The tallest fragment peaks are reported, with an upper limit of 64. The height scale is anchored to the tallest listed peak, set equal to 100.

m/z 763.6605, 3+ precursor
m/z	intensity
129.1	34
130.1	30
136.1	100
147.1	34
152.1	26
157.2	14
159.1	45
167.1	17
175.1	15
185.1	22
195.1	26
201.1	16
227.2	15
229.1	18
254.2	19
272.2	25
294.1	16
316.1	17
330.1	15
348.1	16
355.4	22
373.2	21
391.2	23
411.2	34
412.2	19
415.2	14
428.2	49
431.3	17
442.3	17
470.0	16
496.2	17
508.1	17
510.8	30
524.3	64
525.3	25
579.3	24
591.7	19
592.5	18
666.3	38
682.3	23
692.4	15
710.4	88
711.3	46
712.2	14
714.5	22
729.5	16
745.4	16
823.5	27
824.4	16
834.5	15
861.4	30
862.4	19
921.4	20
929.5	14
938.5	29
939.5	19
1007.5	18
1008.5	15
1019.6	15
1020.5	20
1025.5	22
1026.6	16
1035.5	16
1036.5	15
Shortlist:
* HGTDLWIDSMNSAPSHS[Phospho]PEK: almost certain
Modifications: phosphorylation on S17
Elemental formula: C94H142N27O36PS
Monoisotopic mass: 2287.9569 Da
Mass error: +1.2 ppm
Share of listed intensity explained: 51%
Cleavages seen: 11 of 19
Protein's organism: Mus musculus
Measured neutral mass: 2287.960 Da
Order not shown by the fragments: H1-G2, T3-D4, M10-N11, S12-A13, P14-S17, P18-E19
Assigned peaks:
129.1  y1-H2O
147.1  y1
159.1  imm W
167.1  a2
195.1  b2
373.2  y3
411.2  b4
431.3  y7++
442.3  y4-H3PO4
470.0  b8++
524.3  b5
525.3  b5 isotope
666.3  y6-H3PO4
692.4  b6-H2O
710.4  b6
711.3  b6 isotope
823.5  b7
824.4  b7 isotope
834.5  y8-H3PO4 or y15-H3PO4++
861.4  y7
862.4  y7 isotope
921.4  y9-H3PO4
938.5  b8
939.5  b8 isotope
1007.5  b18++ or b9-H2O
1019.6  y9
1025.5  b9
1026.6  b9 isotope
1035.5  y10-H3PO4

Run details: Sample: Mus musculus. Spectra were acquired on Orbitrap Fusion Lumos. The fragment scans are low resolution (about ±0.5 m/z).